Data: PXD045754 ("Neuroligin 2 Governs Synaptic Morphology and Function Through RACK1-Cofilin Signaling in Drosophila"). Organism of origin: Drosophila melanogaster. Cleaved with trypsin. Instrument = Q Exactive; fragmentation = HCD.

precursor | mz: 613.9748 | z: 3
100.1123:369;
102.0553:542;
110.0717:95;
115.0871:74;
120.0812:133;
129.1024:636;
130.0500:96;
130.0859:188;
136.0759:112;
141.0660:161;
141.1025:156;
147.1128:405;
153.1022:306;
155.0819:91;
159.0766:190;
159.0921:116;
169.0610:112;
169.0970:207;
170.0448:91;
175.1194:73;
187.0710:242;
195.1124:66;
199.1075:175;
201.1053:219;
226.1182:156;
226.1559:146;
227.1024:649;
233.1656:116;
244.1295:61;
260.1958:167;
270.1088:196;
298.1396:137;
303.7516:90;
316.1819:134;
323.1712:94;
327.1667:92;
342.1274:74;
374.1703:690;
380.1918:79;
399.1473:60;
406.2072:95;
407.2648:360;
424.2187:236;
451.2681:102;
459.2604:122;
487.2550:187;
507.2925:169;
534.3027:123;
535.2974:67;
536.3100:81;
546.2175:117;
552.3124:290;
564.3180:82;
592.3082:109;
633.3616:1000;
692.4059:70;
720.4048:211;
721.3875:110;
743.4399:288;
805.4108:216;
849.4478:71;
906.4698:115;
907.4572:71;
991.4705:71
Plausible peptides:
#1 KPPQTPAEGEGDPEFIK [almost certain, 99%]
Modified residues: none
Formula: C82H126N20O28
Calculated monoisotopic mass: 1838.9050 Da
Mass error: -1.3 ppm
Intensity explained: 59%
Bond coverage: 12 of 16
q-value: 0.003
Neutral mass: 1838.903 Da
Residues the ladder does not order: K1-P2, P3-Q4, P6-A7, G11-D12
Peaks accounted for:
ion	m/z
y1	147.1128
y2	260.1958
y3	407.2648
y4	536.3100
y5	633.3616
y7	805.4108
y9	991.4705
b2	226.1559
b4	451.2681
b5	552.3124
b7	720.4048
b8	849.4478
b9	906.4698
y1-H2O	129.1024
y1-NH3	130.0859
b3-H2O++	153.1022
b5-H2O	534.3027
b6-H2O++	316.1819
a7	692.4059
GDP internal	270.1088
PAE internal	298.1396
PPQ internal	323.1712
PQT internal	327.1667
DPE internal	342.1274
PEF internal	374.1703
PPQT internal	424.2187
PEFI internal	487.2550
PPQTPA internal	592.3082
Imm-E	102.0553
Imm-F	120.0812